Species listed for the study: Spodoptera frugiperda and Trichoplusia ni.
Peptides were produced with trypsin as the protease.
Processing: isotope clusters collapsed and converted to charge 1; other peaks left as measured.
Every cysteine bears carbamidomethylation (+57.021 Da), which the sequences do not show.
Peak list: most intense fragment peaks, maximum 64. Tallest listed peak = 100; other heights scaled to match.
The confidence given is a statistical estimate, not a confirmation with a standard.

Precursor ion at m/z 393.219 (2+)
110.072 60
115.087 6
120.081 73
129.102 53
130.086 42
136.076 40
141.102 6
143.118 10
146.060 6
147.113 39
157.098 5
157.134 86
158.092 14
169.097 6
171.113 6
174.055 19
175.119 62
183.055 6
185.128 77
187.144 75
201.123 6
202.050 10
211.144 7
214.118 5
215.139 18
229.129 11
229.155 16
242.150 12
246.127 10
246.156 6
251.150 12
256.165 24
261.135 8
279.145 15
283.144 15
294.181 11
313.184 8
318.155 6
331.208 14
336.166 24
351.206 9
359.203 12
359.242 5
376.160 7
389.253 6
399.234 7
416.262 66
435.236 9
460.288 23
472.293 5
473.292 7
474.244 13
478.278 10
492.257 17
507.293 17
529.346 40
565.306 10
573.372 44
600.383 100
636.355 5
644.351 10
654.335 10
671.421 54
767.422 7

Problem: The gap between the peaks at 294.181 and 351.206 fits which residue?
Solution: The distance between the peaks is 57.025, which fits the residue mass of glycine (G), 57.021.

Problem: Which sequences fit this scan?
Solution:
  (+27.99)-LHGVGFK (0.85)

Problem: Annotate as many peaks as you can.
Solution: {"Imm-H": 110.07, "Imm-F": 120.08, "y1-H2O": 129.10, "y1-NH3": 130.09, "y1": 147.11, "int GVG": 214.12, "a2": 251.15, "b2-H2O": 261.14, "b2": 279.15, "y2": 294.18, "b3-H2O": 318.16, "b3": 336.17, "y3": 351.21, "b4": 435.24, "b5-H2O": 474.24, "b5": 492.26, "y5": 507.29, "y6": 644.35}

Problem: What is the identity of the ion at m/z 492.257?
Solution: m/z 492.257 represents b5, namely the first 5 residues (LHGVG), charge 1+.

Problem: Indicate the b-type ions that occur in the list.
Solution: b2, b3, b4 and b5.

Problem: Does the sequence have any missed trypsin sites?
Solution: No, none.

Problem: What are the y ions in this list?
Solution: y1, y2, y3, y5 and y6.